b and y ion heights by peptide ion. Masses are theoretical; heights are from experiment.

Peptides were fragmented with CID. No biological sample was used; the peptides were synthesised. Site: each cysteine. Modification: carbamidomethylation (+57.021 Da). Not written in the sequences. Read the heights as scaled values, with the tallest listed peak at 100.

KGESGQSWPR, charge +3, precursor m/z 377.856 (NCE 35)
	(201.603) 2.0 b4(2+)
	(229.629) 5.0 y3(2+)
	(272.172) 11.0 y2
	(273.145) 5.0 y4(2+)
	(294.143) 7.0 b6(2+)
	(315.166) 2.0 b3
	(337.659) 6.0 b7(2+)
	(402.198) 3.0 b4
	(409.201) 1.0 y7(2+)
	(430.698) 10.0 b8(2+)
	(458.251) 100.0 y3
	(459.220) 18.0 b5
	(502.233) 2.0 y9(2+)
	(545.283) 7.0 y4
	(587.278) 2.0 b6

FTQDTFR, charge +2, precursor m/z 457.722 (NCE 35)
	(175.119) 4.0 y1
	(249.123) 32.0 b2
	(322.187) 6.0 y2
	(333.664) 19.0 y5(2+)
	(377.182) 3.0 b3
	(384.188) 14.0 y6(2+)
	(423.235) 11.0 y3
	(492.209) 6.0 b4
	(538.262) 38.0 y4
	(593.257) 2.0 b5
	(666.321) 100.0 y5
	(740.325) 2.0 b6
	(767.368) 11.0 y6

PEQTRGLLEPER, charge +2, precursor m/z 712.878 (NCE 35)
	(227.103) 3.0 b2
	(355.161) 4.0 b3
	(401.214) 66.0 y3
	(448.253) 1.0 b8(2+)
	(456.209) 1.0 b4
	(485.277) 2.0 y8(2+)
	(512.775) 4.0 b9(2+)
	(530.257) 8.0 y4
	(535.801) 3.0 y9(2+)
	(561.301) 1.0 b10(2+)
	(599.831) 39.0 y10(2+)
	(612.310) 12.0 b5
	(625.822) 8.0 b11(2+)
	(643.341) 7.0 y5
	(664.352) 9.0 y11(2+)
	(669.331) 10.0 b6
	(756.425) 3.0 y6
	(782.416) 5.0 b7
	(813.446) 25.0 y7
	(895.500) 12.0 b8
	(1024.542) 100.0 b9
	(1121.595) 1.0 b10
	(1250.638) 27.0 b11

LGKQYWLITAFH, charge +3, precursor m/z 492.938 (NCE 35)
	(156.077) 1.1 y1
	(171.113) 5.5 b2
	(187.595) 1.1 y3(2+)
	(294.661) 7.7 y5(2+)
	(299.208) 2.2 b3
	(303.145) 3.3 y2
	(351.203) 3.3 y6(2+)
	(374.182) 14.3 y3
	(388.708) 9.9 b6(2+)
	(427.266) 3.3 b4
	(444.242) 5.5 y7(2+)
	(445.250) 27.5 b7(2+)
	(475.230) 54.9 y4
	(501.792) 3.3 b8(2+)
	(525.774) 1.1 y8(2+)
	(552.316) 3.3 b9(2+)
	(587.835) 3.3 b10(2+)
	(588.314) 36.3 y5
	(589.803) 12.1 y9(2+)
	(590.330) 6.6 b5
	(653.851) 100.0 y10(2+)
	(661.369) 3.3 b11(2+)
	(682.362) 6.6 y11(2+)
	(701.398) 12.1 y6
	(776.409) 6.6 b6
	(889.493) 7.7 b7

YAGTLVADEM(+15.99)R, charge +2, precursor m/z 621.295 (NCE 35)
	(235.108) 9.0 b2
	(292.129) 4.0 b3
	(322.154) 5.0 y2
	(368.668) 1.0 y6(2+)
	(393.177) 13.0 b4
	(425.210) 3.0 y7(2+)
	(451.197) 11.0 y3
	(475.734) 3.0 y8(2+)
	(504.245) 12.0 y9(2+)
	(506.261) 30.0 b5
	(539.763) 7.0 y10(2+)
	(566.224) 34.0 y4
	(605.329) 29.0 b6
	(637.261) 93.0 y5
	(676.366) 9.0 b7
	(736.329) 100.0 y6
	(791.393) 6.0 b8
	(849.413) 39.0 y7
	(920.436) 3.0 b9
	(950.461) 8.0 y8
	(1007.483) 27.0 y9
	(1067.471) 2.0 b10
	(1078.520) 2.0 y10

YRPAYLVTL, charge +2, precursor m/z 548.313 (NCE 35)
	(233.150) 36.0 y2
	(320.172) 8.0 b2
	(332.218) 5.0 y3
	(382.708) 2.0 b6(2+)
	(417.224) 11.0 b3
	(432.242) 16.0 b7(2+)
	(445.302) 7.0 y4
	(482.766) 100.0 b8(2+)
	(488.262) 3.0 b4
	(608.365) 1.0 y5
	(651.325) 7.0 b5
	(764.409) 9.0 b6
	(776.455) 8.0 y7
	(863.477) 59.0 b7
	(964.525) 7.0 b8